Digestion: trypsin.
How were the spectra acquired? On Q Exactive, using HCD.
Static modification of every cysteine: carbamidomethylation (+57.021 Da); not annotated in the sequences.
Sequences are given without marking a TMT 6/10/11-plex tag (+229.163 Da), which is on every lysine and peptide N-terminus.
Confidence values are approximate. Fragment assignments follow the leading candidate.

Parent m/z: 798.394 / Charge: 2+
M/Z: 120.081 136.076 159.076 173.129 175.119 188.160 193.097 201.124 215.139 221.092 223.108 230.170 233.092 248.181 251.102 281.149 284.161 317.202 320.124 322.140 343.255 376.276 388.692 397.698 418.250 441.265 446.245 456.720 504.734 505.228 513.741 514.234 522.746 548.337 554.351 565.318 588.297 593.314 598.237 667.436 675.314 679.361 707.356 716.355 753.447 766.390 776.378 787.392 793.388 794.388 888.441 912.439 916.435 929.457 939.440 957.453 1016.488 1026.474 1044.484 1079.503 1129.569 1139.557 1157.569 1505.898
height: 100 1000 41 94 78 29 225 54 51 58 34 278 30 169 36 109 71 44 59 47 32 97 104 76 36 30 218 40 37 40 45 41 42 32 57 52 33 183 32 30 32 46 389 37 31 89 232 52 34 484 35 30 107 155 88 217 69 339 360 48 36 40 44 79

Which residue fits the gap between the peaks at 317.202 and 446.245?
The two peaks differ by 129.043; this matches glutamate (E), residue mass 129.043.

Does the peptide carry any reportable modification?
No, there is none to report.

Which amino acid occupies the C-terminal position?
Valine, V.

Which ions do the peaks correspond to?
281.149: y2, 317.202: b1, 446.245: b2, 593.314: b3, 707.356: b4, 794.388: b5, 957.453: b6, 1044.484: b7, 1157.569: b8, 776.378: b5-H2O, 939.440: b6-H2O, 1026.474: b7-H2O, 1139.557: b8-H2O, 418.250: a2, 565.318: a3, 679.361: a4, 766.390: a5, 929.457: a6, 1016.488: a7, 1129.569: a8, 159.076: internal-TG, 173.129: internal-SL-CO, 193.097: internal-GY-CO, 201.124: internal-SL, 215.139: internal-LT, 221.092: internal-GY, 223.108: internal-SY-CO, 233.092: internal-SY-H2O, 251.102: internal-SY, 322.140: internal-TGY, 120.081: immonium F, 136.076: immonium Y, 230.170: tag ion

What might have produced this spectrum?
SEFNSYSLTGYV 99%

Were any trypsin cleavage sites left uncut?
Zero missed sites.